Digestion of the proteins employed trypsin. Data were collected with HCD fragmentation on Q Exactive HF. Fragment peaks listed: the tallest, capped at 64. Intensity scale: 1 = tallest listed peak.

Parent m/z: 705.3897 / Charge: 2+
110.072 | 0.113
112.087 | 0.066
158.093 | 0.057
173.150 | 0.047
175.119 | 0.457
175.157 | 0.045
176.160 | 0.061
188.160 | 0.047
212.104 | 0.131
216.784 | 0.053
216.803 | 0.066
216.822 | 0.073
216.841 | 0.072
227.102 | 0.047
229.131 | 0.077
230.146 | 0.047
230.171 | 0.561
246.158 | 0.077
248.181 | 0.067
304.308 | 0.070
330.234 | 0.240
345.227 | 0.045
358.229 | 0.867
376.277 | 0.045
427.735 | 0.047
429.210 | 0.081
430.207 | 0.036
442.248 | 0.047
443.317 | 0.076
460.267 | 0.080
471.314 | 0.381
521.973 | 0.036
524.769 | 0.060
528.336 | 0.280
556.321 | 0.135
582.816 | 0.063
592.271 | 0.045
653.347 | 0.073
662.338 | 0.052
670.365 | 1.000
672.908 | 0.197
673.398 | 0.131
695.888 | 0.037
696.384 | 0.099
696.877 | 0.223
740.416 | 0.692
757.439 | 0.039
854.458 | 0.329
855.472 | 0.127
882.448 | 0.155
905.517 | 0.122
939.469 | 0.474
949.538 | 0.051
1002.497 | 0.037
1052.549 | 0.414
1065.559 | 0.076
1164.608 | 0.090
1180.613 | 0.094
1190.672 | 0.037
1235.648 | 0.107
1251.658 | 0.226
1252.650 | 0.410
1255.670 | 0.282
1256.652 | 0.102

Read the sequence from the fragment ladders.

Precursor: m/z 705.3897; charge: 2+; neutral mass: 1408.765 Da.

We read the y series from the C-terminus, starting from water plus a proton (19.018):
y1 175.119: +156.101 = R
y2 246.158: +71.039 = A
y3 345.227: +99.069 = V
y5 556.321: +211.094 = a mass that would fit N + P
y6 670.365: +114.044 = N
y8 882.448: +212.083 = a mass that would fit D + P
y9 939.469: +57.021 = G
y10 1052.549: +113.080 = L/I
Mass difference, last y ion to MH+: 357.22 = Q with the terminal +229.16

b series from the N-terminal end, starting value H+ (1.007):
b1 358.229: +357.222 = Q with the terminal +229.16
b2 471.314: +113.085 = L/I
b3 528.336: +57.022 = G
b5 740.416: +212.080 = a mass that would fit D + P
b6 854.458: +114.042 = N
b8 1065.559: +211.101 = a mass that would fit N + P
b10 1235.648: +170.089 = a mass that would fit A + V, or G + L/I
Gap between the last b ion and the whole peptide (MH+, less water): 156.11 = R

Result: [+229.1629]-QLG{212.080}N{211.101}VAR, incomplete where a mass is shown. Leu and Ile weigh the same, so both are written L.

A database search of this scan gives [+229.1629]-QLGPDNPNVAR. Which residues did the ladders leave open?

212.080 Da is PD, whose residues add up to 212.080.
211.101 Da is PN, whose residues add up to 211.096.
Whole peptide: calculated 1408.763 Da, measured 1408.765.

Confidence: near certain, 99%
Labelled peaks:
- y1, 175.12
- y2, 246.16
- y3, 345.23
- y5, 556.32
- y6, 670.37
- y8, 882.45
- y9, 939.47
- y10, 1052.55
- b1, 358.23
- b2, 471.31
- b3, 528.34
- b5, 740.42
- b6, 854.46
- b8, 1065.56
- b10, 1235.65
- y1-NH3, 158.09
- y2-NH3, 229.13
- a1, 330.23
- a2, 443.32
- p-H2O++, 696.38
- p-NH3++, 696.88
- internal NP, 212.10
- Imm-R-NH3, 112.09
- whole tag, 230.17